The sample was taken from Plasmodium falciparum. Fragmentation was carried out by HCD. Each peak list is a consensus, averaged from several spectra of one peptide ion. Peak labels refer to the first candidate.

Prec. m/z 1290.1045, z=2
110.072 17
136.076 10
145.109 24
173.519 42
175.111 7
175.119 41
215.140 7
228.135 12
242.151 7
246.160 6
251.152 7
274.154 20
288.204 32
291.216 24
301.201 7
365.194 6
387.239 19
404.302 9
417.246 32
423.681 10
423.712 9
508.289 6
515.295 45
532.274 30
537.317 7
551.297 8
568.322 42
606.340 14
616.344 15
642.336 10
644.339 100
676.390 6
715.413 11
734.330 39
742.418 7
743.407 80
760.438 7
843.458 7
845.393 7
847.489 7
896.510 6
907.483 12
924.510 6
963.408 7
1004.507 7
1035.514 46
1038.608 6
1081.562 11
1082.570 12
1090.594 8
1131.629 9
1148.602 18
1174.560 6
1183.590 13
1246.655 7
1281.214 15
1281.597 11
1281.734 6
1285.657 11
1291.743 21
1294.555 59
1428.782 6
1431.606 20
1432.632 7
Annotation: 175.119 [y1], 288.204 [y2], 417.246 [y3], 532.274 [y4], 734.330 [y6], 963.408 [y8], 1294.555 [y11], 1431.606 [y12], 274.154 [b1], 387.239 [b2], 515.295 [b3], 644.339 [b4], 743.407 [b5], 1035.514 [b7], 1148.602 [b8], 1285.657 [b9], 246.160 [a1], 616.344 [a4], 715.413 [a5], 1281.597 [p-NH3++], 242.151 [int LQ], 251.152 [int IH], 110.072 [H immonium], 136.076 [Y immonium], 145.109 [intact tag], 1432.632 [y12 isotope]
Interpretation: (+144.10)-ELQEVYEIHPSFNDSDDEIR [99%]
PTMs: an iTRAQ 4-plex tag on the N-terminus
Residues whose order the peaks leave open: Y6-E7, P10-F12, N13-D14, S15-D16